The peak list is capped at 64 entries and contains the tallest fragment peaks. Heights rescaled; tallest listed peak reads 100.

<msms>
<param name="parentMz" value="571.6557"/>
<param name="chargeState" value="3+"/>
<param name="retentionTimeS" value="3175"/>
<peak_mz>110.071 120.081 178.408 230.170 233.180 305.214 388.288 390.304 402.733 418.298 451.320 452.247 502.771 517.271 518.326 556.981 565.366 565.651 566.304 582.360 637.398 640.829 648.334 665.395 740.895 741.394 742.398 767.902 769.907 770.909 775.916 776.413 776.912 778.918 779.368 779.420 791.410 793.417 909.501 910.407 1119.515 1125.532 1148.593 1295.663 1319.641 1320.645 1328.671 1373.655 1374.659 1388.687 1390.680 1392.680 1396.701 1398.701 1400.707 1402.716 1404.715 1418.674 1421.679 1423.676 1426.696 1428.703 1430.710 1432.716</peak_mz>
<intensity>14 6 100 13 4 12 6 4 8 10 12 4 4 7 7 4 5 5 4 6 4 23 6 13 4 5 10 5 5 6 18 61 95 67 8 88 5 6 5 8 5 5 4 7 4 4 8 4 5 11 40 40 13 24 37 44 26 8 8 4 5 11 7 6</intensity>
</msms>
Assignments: no ion series assigned
ID: unidentified
Neutral mass: 1711.945 Da

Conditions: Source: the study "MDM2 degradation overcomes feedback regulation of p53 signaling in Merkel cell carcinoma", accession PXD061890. The sample material stems from Homo sapiens. The enzyme used for digestion was trypsin. Note that the data were acquired on Orbitrap Fusion Lumos with HCD fragmentation.